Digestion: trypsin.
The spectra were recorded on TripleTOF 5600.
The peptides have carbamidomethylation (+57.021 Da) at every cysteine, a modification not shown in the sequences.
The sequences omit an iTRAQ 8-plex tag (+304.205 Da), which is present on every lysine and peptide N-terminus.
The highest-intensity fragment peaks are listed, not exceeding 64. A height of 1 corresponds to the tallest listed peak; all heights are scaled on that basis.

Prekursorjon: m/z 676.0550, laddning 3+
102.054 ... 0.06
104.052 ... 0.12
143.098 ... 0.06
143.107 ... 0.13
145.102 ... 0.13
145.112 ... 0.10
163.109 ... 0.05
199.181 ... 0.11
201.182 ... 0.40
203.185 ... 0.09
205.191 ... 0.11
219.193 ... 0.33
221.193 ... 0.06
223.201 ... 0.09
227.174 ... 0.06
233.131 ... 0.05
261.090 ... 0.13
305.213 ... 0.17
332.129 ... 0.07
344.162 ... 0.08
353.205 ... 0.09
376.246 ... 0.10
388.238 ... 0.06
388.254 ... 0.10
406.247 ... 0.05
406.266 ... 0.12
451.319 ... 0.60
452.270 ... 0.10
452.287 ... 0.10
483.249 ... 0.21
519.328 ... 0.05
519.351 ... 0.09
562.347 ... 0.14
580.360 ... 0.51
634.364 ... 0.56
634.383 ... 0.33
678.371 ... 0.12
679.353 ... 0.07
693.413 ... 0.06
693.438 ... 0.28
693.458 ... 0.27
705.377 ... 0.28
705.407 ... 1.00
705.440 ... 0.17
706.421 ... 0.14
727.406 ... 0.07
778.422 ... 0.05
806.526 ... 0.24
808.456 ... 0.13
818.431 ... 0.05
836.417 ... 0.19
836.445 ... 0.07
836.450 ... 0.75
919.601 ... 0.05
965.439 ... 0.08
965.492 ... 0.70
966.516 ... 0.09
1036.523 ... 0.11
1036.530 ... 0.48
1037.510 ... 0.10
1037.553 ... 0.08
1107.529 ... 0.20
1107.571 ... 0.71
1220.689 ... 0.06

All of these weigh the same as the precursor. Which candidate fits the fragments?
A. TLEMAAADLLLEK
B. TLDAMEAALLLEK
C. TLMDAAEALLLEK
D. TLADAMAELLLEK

TLDAMEAALLLEK, labeled B. For the b and y ions, the match counts are 8 for A, 13 for B, 10 for C and 9 for D.

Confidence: almost certain
Fragment matches: 451.319 is y1; 580.360 is y2; 693.438 is y3; 806.526 is y4; 919.601 is y5; 406.266 is b1; 519.351 is b2; 634.364 is b3; 705.407 is b4; 836.450 is b5; 965.492 is b6; 1036.530 is b7; 1107.571 is b8; 562.347 is y2-H2O; 818.431 is b5-H2O; 808.456 is a5; 199.181 is LL-CO internal; 227.174 is LL internal; 261.090 is ME internal; 332.129 is AME internal; 102.054 is E immonium; 104.052 is M immonium; 305.213 is intact tag